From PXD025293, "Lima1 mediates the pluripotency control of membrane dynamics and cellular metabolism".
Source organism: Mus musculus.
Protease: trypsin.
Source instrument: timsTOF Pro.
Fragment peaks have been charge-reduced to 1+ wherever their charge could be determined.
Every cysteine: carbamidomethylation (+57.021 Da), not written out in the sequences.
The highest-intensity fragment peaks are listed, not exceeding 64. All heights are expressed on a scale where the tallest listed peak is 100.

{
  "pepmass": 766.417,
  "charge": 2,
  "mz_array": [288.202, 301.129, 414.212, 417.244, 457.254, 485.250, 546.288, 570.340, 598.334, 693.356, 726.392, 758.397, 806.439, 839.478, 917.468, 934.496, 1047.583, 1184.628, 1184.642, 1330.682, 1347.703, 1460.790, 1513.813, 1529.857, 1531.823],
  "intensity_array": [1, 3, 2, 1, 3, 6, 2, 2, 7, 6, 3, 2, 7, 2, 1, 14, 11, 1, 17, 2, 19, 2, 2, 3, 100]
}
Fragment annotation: 1531.82 [precursor], 1347.70 [y10], 1184.64 [y9], 934.50 [y7], 1047.58 [y8], 598.33 [b5], 806.44 [y6], 485.25 [b4], 693.36 [y5], 726.39 [b6], 301.13 [int YH], 457.25 [a4], 414.21 [int IYH], 546.29 [y4], 570.34 [a5], 839.48 [b7], 1330.68 [y10-NH3], 1460.79 [y11], 417.24 [y3], 917.47 [y7-NH3], 288.20 [y2]
ID: AIYHLQLFEELR
Estimated confidence: 0.99
Calculated monoisotopic mass: 1530.8195 Da; Explained intensity: 96%; Bonds covered: 10 of 11; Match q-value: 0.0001; Taxon: Mus musculus; Precursor neutral mass: 1530.819 Da; Order taken from the database: L11-R12